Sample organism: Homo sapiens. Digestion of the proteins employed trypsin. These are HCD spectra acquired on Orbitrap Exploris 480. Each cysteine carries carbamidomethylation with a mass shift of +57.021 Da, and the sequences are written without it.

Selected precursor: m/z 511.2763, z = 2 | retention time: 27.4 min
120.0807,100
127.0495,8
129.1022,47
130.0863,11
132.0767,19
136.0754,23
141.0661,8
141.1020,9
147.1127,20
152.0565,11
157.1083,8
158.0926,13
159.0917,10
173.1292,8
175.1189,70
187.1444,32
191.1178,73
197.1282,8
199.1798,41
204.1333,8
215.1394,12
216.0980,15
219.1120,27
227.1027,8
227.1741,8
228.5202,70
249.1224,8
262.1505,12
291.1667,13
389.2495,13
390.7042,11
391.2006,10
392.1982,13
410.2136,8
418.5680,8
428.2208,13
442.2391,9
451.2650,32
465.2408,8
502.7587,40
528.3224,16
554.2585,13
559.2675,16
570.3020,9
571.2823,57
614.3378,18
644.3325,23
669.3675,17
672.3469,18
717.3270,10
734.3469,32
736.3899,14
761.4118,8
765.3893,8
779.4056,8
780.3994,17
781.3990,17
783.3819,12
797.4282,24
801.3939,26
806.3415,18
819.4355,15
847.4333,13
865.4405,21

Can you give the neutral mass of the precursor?
With 1.00728 as the proton mass, (m/z − 1.00728) × 2 = 1020.538 Da.

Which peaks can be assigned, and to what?
175.1189: y1 +R, 451.2650: y3 +YI, 865.4405: y7, 571.2823: b5, 734.3469: b6 +Y, 847.4333: b7 +I, 157.1083: y1-H2O, 158.0926: y1-NH3, 554.2585: b5-NH3, 819.4355: a7, 502.7587: precursor-NH3++, 136.0754: Y immonium

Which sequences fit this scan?
REIGDYIR
Chance of being right: 0.98
Probably mixed in: AFELMHSGK (2+, m/z 510.25): 147.1127: y1, 204.1333: y2, 219.1120: b2, 291.1667: y3, 559.2675: y5, 672.3469: y6, 801.3939: y7